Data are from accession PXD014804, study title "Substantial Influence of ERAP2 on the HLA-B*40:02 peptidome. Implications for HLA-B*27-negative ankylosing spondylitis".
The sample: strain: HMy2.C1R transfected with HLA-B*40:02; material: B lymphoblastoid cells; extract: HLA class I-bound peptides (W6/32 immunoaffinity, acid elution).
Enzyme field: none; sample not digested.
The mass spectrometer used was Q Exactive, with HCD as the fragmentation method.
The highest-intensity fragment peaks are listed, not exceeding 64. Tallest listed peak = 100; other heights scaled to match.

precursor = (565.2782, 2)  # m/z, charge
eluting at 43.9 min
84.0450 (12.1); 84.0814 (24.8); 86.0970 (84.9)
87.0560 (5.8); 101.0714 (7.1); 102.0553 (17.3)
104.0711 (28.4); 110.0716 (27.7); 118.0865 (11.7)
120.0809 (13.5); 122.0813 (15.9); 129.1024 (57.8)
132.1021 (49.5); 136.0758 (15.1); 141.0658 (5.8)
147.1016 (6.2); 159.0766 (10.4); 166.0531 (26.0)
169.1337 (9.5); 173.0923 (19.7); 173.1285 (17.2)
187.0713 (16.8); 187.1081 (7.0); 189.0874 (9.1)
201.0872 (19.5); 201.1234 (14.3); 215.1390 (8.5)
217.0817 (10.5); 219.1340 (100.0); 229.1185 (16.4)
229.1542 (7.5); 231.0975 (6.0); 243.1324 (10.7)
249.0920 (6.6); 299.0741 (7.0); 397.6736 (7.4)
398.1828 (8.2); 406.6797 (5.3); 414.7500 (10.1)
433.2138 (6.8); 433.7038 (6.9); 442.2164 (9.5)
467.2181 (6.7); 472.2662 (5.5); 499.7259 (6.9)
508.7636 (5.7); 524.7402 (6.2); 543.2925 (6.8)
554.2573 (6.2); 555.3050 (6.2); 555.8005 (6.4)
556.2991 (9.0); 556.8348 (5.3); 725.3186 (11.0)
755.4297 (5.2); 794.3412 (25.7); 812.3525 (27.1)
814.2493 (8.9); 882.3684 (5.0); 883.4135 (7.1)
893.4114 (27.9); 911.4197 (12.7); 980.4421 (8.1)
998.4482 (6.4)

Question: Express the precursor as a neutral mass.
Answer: 1128.542 Da = 2 × (m/z − 1.00728).

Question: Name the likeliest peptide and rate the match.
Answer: SEIHSGNSVSL (confidence 99%)

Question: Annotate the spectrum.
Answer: 84.0450 -> E-H2O immonium, 86.0970 -> L/I immonium, 87.0560 -> N immonium, 102.0553 -> E immonium, 110.0716 -> H immonium, 132.1021 -> y(1), 187.1081 -> int(SV), 189.0874 -> a(2), 201.1234 -> y(2)-H2O, 215.1390 -> int(EI-CO), 217.0817 -> b(2), 219.1340 -> y(2), 243.1324 -> int(EI), 397.6736 -> b(8)-H2O^2+, 406.6797 -> b(8)^2+, 467.2181 -> b(4), 499.7259 -> b(10)^2+, 554.2573 -> b(5), 725.3186 -> b(7), 794.3412 -> b(8)-H2O, 812.3525 -> b(8), 893.4114 -> b(9)-H2O, 911.4197 -> b(9), 980.4421 -> b(10)-H2O, 998.4482 -> b(10)

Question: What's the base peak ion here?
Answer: The peak at m/z 219.1340 is the ion y(2), which here means the last 2 residues (SL), charge 1+.

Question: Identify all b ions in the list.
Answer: b2, b4, b5, b7, b8, b9 and b10.

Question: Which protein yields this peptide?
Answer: B-cell receptor CD22 (CD22, P20273), residues 517 to 527.

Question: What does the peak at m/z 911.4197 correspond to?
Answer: m/z 911.4197 is b(9): the first 9 residues (SEIHSGNSV), charge 1+.